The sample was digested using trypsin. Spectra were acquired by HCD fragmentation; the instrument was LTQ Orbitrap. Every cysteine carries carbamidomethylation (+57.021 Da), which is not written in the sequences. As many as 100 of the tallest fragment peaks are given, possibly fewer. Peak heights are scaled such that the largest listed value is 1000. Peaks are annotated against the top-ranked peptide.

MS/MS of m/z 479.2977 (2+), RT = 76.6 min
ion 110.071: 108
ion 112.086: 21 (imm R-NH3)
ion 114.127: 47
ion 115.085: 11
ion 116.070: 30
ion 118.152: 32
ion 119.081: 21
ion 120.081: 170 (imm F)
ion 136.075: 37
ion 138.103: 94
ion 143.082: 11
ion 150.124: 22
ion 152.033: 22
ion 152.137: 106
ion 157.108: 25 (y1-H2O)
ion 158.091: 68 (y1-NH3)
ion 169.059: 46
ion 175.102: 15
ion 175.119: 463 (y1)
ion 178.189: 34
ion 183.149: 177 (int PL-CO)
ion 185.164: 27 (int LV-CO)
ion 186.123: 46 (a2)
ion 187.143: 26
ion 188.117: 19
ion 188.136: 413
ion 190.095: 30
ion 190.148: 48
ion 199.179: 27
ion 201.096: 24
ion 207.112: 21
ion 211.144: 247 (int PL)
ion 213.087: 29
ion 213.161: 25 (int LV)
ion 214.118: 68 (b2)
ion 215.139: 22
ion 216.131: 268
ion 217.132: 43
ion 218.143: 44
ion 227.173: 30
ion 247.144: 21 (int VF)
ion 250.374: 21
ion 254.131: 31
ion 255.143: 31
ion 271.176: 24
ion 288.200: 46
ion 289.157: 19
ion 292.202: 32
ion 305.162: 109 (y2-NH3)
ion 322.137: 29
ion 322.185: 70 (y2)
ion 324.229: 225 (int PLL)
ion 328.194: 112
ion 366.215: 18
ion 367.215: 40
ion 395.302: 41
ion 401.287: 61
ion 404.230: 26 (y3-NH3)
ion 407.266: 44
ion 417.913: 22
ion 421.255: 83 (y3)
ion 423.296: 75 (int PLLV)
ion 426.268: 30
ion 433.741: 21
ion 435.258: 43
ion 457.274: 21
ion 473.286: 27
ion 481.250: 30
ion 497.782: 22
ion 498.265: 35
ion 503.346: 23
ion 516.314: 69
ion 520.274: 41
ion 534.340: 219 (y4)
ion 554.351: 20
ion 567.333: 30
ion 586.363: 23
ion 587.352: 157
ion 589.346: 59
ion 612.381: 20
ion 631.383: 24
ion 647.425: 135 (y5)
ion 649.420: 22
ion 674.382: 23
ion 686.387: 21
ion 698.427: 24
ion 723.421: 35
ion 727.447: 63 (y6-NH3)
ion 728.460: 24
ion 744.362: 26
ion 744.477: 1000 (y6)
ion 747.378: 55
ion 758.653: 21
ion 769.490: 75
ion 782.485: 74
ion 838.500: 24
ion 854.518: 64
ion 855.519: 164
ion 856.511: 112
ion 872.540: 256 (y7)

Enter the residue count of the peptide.
8 residues.

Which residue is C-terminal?
Arginine (R)

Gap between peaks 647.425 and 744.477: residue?
That is a gap of 97.052, so it matches proline (P) (residue mass 97.053).

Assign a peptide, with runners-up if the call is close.
1. (me2)-GQPLLVFR (confidence 0.90)

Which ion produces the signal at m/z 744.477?
That peak, m/z 744.477, is y6: the last 6 residues (PLLVFR), charge 1+.

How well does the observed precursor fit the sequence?
Calc. m/z 479.2976, error +0.1 ppm.